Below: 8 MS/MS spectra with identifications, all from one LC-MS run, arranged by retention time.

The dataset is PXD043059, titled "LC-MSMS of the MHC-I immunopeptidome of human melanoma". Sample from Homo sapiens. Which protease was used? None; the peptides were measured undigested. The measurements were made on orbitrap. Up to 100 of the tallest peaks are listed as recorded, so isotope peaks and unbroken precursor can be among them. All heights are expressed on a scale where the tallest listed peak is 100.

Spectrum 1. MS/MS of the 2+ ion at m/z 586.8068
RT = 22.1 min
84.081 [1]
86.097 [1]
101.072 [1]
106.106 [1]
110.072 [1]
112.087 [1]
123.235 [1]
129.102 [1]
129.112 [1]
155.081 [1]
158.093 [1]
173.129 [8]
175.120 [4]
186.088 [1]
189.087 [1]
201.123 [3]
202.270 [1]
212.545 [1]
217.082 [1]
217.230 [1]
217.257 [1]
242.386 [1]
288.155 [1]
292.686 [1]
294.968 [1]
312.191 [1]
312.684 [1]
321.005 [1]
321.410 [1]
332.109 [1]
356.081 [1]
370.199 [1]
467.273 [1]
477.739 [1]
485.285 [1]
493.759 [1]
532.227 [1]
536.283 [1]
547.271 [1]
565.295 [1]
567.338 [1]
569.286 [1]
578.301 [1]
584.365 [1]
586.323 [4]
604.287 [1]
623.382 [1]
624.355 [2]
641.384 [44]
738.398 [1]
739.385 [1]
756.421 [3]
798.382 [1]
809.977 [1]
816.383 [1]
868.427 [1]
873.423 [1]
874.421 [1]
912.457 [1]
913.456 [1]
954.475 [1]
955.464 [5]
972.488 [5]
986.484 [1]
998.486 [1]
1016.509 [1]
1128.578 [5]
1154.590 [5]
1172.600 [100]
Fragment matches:
mz,ion
112.087,R-NH3 immonium
129.112,R immonium
155.081,int GP
158.093,y1-NH3+
173.129,a2+
175.120,y1+
189.087,int SE-CO
201.123,b2+
217.082,int SE
288.155,b3+
292.686,y5++
312.684,y6-NH3++
332.109,int SED
370.199,y7-NH3++
477.739,y9-H2O++
532.227,b5+
536.283,y10++
567.338,y5-NH3+
578.301,precursor-NH3++
584.365,y5+
624.355,y6-NH3+
641.384,y6+
738.398,y7-H2O+
739.385,y7-NH3+
756.421,y7+
868.427,y8-NH3+
954.475,y9-H2O+
955.464,y9-NH3+
972.488,y9+
998.486,b10+
1172.600,precursor+
Possible peptides:
* TVSEDGPGVRR (0.90)
Error: +3.8 ppm | Matched intensity: 88% | Protein's organism: Homo sapiens

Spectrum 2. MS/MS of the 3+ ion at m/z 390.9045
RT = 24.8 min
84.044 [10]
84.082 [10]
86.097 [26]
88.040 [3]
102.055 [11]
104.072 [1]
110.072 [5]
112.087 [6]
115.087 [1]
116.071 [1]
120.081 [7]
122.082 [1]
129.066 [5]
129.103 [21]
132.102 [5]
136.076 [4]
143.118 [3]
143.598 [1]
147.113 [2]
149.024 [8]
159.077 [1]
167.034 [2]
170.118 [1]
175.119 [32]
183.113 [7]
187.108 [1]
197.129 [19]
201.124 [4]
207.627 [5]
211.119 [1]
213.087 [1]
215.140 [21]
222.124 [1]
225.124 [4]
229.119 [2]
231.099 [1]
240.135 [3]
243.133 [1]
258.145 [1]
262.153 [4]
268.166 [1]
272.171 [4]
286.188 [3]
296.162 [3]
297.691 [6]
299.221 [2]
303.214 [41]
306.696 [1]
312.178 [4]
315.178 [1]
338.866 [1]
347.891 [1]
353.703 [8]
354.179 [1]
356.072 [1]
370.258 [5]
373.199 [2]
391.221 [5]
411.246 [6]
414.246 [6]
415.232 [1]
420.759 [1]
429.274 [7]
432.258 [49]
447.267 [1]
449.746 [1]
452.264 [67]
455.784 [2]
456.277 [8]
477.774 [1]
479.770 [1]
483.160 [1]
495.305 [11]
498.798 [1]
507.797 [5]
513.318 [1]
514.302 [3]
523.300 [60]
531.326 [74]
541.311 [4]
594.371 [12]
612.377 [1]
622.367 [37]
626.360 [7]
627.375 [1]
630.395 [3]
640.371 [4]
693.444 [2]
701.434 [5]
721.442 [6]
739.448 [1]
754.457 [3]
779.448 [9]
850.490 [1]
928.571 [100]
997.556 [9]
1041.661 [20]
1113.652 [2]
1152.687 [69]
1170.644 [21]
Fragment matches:
mz,ion
84.044,E-H2O immonium
84.082,K-NH3 immonium
86.097,L/I immonium
102.055,a1+
112.087,R-NH3 immonium
143.598,y2-NH3++
175.119,y1+
201.124,int VE-CO
207.627,y3-H2O++
215.140,a2+
225.124,b2-H2O+
229.119,int VE
240.135,int EK-H2O
243.133,b2+
258.145,int EK
262.153,b5-H2O++
286.188,y2-NH3+
296.162,b3-H2O+
303.214,y2+
306.696,y5-H2O++
312.178,b6-NH3++
347.891,y9+++
414.246,y3-H2O+
415.232,y3-NH3+
420.759,y7-NH3++
429.274,y7++
432.258,y3+
452.264,b4-H2O+
455.784,y8-H2O++
456.277,y8-NH3++
498.798,b9++
513.318,y4-H2O+
514.302,y4-NH3+
523.300,b5-H2O+
531.326,y4+
541.311,b5+
622.367,b6-H2O+
630.395,y5+
701.434,y6+
721.442,b7-H2O+
739.448,b7+
928.571,y8+
1041.661,y9+
Possible peptides:
* EIARAVVEKR (0.99)
Error: +3.1 ppm | Matched intensity: 67% | Protein's organism: Homo sapiens

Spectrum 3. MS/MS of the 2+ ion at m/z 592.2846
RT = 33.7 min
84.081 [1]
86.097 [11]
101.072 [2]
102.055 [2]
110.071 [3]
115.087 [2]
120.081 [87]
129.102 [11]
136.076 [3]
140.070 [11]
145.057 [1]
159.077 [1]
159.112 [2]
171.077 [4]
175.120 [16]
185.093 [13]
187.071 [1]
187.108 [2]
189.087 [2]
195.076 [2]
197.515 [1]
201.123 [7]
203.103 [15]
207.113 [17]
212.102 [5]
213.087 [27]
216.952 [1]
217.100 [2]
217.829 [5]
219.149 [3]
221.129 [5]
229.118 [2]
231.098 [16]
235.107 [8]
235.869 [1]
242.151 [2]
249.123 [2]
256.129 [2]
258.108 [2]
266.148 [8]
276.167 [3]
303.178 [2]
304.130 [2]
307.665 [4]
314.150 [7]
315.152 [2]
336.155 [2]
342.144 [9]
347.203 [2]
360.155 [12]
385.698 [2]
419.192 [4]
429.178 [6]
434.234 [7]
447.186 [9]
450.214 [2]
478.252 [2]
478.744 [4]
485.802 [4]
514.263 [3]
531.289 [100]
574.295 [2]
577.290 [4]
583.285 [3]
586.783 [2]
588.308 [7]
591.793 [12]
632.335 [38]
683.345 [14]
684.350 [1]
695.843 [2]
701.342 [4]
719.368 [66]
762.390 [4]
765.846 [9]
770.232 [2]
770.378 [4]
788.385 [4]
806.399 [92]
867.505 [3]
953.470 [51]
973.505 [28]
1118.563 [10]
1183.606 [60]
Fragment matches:
mz,ion
102.055,a1+
120.081,F immonium
159.077,int SA
171.077,int ST-H2O
175.120,y1+
185.093,int PS
189.087,int ST
203.103,a2+
207.113,int FS-CO
213.087,b2-H2O+
221.129,int TF-CO
231.098,b2+
235.107,int FS
249.123,int TF
256.129,int PSA
266.148,y5++
276.167,y2+
307.665,y6-H2O++
336.155,int TFS
347.203,y3+
360.155,b3-H2O+
434.234,y4+
447.186,b4-H2O+
514.263,y5-NH3+
531.289,y5+
632.335,y6+
719.368,y7+
788.385,y8-H2O+
806.399,y8+
953.470,y9+
Possible peptides:
* ETFSSTPSATR (0.99)
Error: +2.5 ppm | Matched intensity: 68% | Protein's organism: Homo sapiens

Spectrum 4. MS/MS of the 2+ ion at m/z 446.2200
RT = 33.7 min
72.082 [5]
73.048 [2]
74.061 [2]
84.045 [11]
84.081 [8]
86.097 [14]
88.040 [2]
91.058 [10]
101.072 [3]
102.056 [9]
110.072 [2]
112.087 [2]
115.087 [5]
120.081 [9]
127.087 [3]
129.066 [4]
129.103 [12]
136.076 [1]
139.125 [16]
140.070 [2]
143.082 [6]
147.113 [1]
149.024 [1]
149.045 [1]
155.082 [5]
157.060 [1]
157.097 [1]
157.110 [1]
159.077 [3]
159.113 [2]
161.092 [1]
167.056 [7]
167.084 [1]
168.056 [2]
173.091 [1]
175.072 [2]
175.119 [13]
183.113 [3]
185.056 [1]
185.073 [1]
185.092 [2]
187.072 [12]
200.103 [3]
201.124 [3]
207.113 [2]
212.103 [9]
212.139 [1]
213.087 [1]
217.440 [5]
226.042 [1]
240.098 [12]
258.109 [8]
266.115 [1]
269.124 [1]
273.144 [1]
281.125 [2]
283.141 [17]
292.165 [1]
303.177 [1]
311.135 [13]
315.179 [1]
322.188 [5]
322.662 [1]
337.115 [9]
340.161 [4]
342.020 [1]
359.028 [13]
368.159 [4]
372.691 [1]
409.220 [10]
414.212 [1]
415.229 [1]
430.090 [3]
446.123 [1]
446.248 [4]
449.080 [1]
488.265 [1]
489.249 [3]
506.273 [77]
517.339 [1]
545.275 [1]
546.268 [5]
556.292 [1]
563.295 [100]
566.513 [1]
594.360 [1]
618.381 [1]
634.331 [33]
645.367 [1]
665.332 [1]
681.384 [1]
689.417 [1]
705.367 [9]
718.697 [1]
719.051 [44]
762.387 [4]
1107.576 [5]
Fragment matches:
mz,ion
84.045,E-H2O immonium
101.072,int GA-CO
102.056,a1+
112.087,R-NH3 immonium
115.087,int AA-CO
120.081,F immonium
127.087,int GP-CO
129.066,int GA
143.082,int AA
155.082,int GP
157.097,int PS-CO
157.110,y1-H2O+
159.077,a2+
167.084,int PS-H2O
175.119,y1+
185.092,int PS
187.072,b2+
200.103,int GAA
240.098,b3-H2O+
258.109,b3+
273.144,y5-H2O++
311.135,b4-H2O+
322.188,y2+
368.159,b5-H2O+
372.691,y8-H2O++
409.220,y3+
488.265,y4-H2O+
489.249,y4-NH3+
506.273,y4+
546.268,y5-NH3+
563.295,y5+
634.331,y6+
705.367,y7+
762.387,y8+
Possible peptides:
* EGAAGPSFR (0.99)
Error: +0.9 ppm | Matched intensity: 61% | Protein's organism: Homo sapiens

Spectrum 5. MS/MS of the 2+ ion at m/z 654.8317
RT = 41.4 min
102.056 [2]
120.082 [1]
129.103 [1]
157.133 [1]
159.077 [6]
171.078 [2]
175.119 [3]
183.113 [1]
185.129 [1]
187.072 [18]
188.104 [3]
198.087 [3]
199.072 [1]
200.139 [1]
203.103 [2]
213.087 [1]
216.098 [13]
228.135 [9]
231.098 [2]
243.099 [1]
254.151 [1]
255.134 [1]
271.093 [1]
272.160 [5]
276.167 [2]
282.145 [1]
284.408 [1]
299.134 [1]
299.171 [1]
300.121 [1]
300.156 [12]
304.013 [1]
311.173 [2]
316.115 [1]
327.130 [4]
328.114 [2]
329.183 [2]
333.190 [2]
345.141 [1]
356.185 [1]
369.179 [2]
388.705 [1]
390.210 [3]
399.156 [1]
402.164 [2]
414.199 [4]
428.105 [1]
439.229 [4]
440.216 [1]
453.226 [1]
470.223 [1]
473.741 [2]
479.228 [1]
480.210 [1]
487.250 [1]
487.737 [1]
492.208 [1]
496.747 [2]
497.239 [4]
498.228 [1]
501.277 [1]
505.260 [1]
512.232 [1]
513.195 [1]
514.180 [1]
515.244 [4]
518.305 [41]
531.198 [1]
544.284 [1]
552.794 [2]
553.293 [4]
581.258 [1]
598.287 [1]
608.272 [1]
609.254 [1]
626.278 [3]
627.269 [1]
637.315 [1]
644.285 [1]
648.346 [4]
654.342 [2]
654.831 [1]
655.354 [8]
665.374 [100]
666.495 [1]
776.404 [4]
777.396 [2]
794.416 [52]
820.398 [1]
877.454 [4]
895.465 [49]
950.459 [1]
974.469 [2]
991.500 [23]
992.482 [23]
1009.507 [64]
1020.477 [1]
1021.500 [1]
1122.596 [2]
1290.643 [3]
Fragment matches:
mz,ion
102.056,E immonium
120.082,F immonium
157.133,int AI-CO
159.077,a2+
175.119,y1+
185.129,int AI
187.072,b2+
188.104,int NT-CO
198.087,int NT-H2O
200.139,int IN-CO
203.103,int TE-CO
213.087,int TE-H2O
216.098,int NT
228.135,int IN
231.098,int TE
272.160,a3+
276.167,y2+
282.145,b3-H2O+
299.171,int AIN
300.156,b3+
311.173,int INT-H2O
327.130,int NTE-H2O
329.183,int INT
333.190,y5++
345.141,int NTE
388.705,y6-H2O++
390.210,y3+
414.199,b4+
439.229,y7-H2O++
487.250,a5+
492.208,int NTEF
496.747,y8-NH3++
497.239,b5-H2O+
501.277,y4-NH3+
505.260,y8++
515.244,b5+
518.305,y4+
552.794,y9-H2O++
626.278,b6-H2O+
644.285,b6+
648.346,y5-NH3+
654.831,precursor++
665.374,y5+
776.404,y6-H2O+
777.396,y6-NH3+
794.416,y6+
877.454,y7-H2O+
895.465,y7+
991.500,y8-H2O+
992.482,y8-NH3+
1009.507,y8+
1122.596,y9+
Possible peptides:
* DAINTEFKNTR (0.99)
Error: +1.4 ppm | Matched intensity: 89% | Protein's organism: Homo sapiens

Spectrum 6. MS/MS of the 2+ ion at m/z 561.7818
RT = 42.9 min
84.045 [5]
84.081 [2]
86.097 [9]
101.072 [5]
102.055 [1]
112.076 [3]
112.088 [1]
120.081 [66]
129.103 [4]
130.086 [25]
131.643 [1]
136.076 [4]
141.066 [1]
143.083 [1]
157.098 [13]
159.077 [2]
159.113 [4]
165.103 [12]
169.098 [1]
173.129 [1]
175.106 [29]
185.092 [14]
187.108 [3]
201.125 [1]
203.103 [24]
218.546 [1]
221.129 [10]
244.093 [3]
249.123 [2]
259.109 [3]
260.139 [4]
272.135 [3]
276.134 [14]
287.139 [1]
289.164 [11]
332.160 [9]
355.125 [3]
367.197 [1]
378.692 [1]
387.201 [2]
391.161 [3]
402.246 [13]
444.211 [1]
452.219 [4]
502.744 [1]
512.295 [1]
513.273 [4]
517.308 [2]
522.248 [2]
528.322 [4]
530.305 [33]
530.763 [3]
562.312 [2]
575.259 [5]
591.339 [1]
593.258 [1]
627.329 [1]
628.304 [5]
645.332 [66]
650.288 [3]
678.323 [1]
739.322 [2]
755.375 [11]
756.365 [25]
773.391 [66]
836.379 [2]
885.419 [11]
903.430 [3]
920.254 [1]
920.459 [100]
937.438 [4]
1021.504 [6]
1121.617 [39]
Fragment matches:
mz,ion
84.045,Q-NH3 immonium
86.097,L/I immonium
101.072,Q immonium
112.088,R-NH3 immonium
120.081,F immonium
175.106,a2+
185.092,b2-H2O+
203.103,b2+
221.129,int TF-CO
244.093,int QD
249.123,int TF
272.135,y2-NH3+
276.134,int FQ
289.164,y2+
332.160,b3-H2O+
387.201,y6++
391.161,int FQD
402.246,y3+
452.219,y7-NH3++
502.744,y8-NH3++
512.295,y4-H2O+
513.273,y4-NH3+
530.305,y4+
593.258,b5+
628.304,y5-NH3+
645.332,y5+
755.375,y6-H2O+
756.365,y6-NH3+
773.391,y6+
903.430,y7-NH3+
920.459,y7+
1021.504,y8+
Possible peptides:
* TTFQDQLNR (0.99)
Error: +2.2 ppm | Matched intensity: 76% | Protein's organism: Homo sapiens

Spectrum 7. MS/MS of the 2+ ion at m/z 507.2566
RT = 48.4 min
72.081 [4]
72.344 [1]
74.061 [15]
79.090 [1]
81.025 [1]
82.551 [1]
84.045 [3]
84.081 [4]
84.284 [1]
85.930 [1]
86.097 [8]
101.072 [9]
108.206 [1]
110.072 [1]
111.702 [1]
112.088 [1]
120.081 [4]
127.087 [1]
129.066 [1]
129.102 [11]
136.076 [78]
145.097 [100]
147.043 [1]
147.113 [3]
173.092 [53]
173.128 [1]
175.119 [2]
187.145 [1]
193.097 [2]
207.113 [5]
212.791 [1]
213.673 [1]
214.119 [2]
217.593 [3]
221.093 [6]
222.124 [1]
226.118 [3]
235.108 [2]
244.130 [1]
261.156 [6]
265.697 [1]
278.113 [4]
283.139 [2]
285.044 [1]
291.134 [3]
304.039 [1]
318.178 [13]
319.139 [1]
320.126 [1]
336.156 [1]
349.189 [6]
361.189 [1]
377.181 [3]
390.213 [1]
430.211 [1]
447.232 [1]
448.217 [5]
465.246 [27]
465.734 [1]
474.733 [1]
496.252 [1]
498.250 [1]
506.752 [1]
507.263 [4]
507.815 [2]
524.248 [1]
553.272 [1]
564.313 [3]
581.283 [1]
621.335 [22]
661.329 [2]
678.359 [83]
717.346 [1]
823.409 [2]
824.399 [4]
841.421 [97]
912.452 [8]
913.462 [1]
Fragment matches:
mz,ion
72.081,V immonium
74.061,a1+
84.081,K-NH3 immonium
120.081,F immonium
129.102,y1-H2O+
136.076,Y immonium
145.097,a2+
147.113,y1+
173.092,b2+
193.097,int YG-CO
207.113,int AY-CO
214.119,int GGV
221.093,int YG
235.108,int AY
244.130,y2-NH3+
261.156,y2+
278.113,int YGG
318.178,y3+
319.139,int FGN
336.156,b3+
361.189,int GGVF
377.181,int YGGV
448.217,y4-NH3+
465.246,y4+
498.250,precursor-H2O++
564.313,y5+
621.335,y6+
661.329,y7-NH3+
678.359,y7+
824.399,y8-NH3+
841.421,y8+
912.452,y9+
913.462,y9+ isotope
Possible peptides:
* TAYGGVFGNK (0.99)
Error: +0.8 ppm | Matched intensity: 88% | Protein's organism: Homo sapiens

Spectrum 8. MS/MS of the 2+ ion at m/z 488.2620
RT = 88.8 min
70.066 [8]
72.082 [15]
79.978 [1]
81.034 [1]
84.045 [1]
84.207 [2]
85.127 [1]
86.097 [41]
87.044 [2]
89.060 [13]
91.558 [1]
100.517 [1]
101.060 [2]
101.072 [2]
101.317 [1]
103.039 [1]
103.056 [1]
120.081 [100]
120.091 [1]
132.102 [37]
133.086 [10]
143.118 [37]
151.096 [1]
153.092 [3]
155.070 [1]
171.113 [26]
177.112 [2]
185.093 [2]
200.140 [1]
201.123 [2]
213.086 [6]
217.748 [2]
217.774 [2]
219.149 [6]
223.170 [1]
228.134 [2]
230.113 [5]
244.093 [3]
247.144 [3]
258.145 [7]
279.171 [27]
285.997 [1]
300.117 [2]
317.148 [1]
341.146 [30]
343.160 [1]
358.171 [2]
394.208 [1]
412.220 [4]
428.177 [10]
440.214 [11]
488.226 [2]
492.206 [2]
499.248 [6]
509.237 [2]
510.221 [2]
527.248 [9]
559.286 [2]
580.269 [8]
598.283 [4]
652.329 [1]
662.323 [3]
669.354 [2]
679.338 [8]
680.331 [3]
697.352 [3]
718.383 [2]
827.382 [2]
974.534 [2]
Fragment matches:
mz,ion
70.066,P immonium
86.097,L/I immonium
120.081,F immonium
132.102,y1+
143.118,a2+
171.113,b2+
185.093,int DP-CO
200.140,a3+
201.123,int SL
213.086,int DP
228.134,b3+
258.145,int GSL
279.171,y2+
343.160,b4+
412.220,a5+
440.214,b5+
669.354,a8+
679.338,b8-H2O+
697.352,b8+
Possible peptides:
* GLGDPGSLFL (0.90)
Error: +2.2 ppm | Matched intensity: 64% | Protein's organism: Homo sapiens